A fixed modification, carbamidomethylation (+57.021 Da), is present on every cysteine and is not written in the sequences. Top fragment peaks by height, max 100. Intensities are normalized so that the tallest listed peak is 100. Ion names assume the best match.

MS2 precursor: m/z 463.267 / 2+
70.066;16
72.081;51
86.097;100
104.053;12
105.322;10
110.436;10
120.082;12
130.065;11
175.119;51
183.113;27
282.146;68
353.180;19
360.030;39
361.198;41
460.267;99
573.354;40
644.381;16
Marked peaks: 175.119 y1 +R, 361.198 y2 +W, 460.267 y3 +V, 573.354 y4 +I, 644.381 y5 +A, 282.146 b3 +[Gln->pyro-Glu]-QVA, 353.180 b4 +A, 183.113 a2, 72.081 imm(V), 86.097 imm(L/I)
Best hit: [Gln->pyro-Glu]-QVAAIVWR (99%)
Mods: cyclisation to pyroglutamate on the N-terminus | Elemental formula: C44H68N12O10 | Theoretical neutral mass: 924.5181 Da | Cleavages seen: 5 of 7 | Order taken from the database: Q1-A3

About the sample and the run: The sample was prepared from Microbacterium sp. Sample details: strain: HG3. The protease here was trypsin. The instrument in this experiment was Q Exactive HF.